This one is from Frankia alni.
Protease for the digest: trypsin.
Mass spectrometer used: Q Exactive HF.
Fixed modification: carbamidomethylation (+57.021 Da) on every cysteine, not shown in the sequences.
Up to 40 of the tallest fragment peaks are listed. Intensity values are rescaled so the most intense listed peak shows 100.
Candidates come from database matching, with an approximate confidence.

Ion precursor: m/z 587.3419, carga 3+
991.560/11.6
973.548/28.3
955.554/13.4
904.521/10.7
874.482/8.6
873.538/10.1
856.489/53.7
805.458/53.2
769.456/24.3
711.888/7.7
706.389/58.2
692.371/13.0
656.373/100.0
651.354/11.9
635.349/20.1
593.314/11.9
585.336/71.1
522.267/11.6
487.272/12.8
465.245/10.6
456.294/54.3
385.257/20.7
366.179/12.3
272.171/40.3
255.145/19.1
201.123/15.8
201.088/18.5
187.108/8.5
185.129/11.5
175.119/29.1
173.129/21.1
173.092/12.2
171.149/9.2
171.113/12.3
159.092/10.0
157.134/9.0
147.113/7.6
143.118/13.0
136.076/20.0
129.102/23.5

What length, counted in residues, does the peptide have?
Residues: 17.

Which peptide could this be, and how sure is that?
{"IDHVGIAVVSLAEAIPR": "high"}

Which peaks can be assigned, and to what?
{"143.118": "internal GI-CO", "157.134": "internal IA-CO", "171.113": "internal GI", "173.092": "internal AE-CO", "175.119": "y1+", "185.129": "internal IA", "187.108": "internal VS", "201.088": "internal AE", "201.123": "a2+", "255.145": "y2-NH3+", "272.171": "y2+", "366.179": "b3+", "385.257": "y3+", "456.294": "y4+", "465.245": "b4+", "487.272": "b10-H2O++", "522.267": "b5+", "585.336": "y5+", "635.349": "b6+", "656.373": "y6+", "706.389": "b7+", "769.456": "y7+", "805.458": "b8+", "856.489": "y8+", "904.521": "b9+", "955.554": "y9+", "973.548": "b10-H2O+", "991.560": "b10+"}

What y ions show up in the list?
y1, y2, y3, y4, y5, y6, y7, y8 and y9.

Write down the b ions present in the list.
b3, b4, b5, b6, b7, b8, b9 and b10.

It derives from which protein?
VOC domain-containing protein (FRAAL4275, Q0RHV6), residues 5 to 21.